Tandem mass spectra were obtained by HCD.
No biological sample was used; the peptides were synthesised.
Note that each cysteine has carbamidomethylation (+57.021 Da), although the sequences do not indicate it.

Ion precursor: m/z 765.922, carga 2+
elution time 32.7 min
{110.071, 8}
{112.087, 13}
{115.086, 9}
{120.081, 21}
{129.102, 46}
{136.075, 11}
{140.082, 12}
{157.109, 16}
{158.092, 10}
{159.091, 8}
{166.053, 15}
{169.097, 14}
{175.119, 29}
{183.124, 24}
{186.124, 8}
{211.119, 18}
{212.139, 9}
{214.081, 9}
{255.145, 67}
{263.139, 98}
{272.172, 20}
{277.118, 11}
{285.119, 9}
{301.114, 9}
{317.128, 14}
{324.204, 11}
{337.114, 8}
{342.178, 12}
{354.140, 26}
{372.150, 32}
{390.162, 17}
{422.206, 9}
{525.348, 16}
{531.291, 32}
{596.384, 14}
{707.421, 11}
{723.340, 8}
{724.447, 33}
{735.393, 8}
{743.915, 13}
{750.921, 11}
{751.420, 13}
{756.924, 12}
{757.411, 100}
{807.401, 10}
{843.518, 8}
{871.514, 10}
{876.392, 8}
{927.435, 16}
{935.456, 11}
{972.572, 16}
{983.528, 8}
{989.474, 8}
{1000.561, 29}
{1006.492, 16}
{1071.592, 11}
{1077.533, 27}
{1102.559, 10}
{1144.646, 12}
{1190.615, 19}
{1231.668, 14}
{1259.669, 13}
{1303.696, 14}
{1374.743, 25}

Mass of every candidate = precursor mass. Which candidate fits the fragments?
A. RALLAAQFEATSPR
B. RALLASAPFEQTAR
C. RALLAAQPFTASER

Answer: A (RALLAAQFEATSPR).

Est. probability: 99%
Labelled peaks:
Imm-R-NH3: 112.087
Imm-F: 120.081
y1-H2O: 157.109
y1-NH3: 158.092
y1: 175.119
b2-NH3: 211.119
y2-NH3: 255.145
y2: 272.172
internal FE: 277.118
b3-NH3: 324.204
y3-NH3: 342.178
b5: 525.348
y5: 531.291
b6: 596.384
b7-NH3: 707.421
b7: 724.447
precursor-H2O 2+: 756.924
precursor-NH3 2+: 757.411
y7: 807.401
a8: 843.518
b8: 871.514
y8: 935.456
b9-NH3: 983.528
y9-NH3: 989.474
b9: 1000.561
y9: 1006.492
b10: 1071.592
y10: 1077.533
y11: 1190.615
b12: 1259.669
y12: 1303.696
y13: 1374.743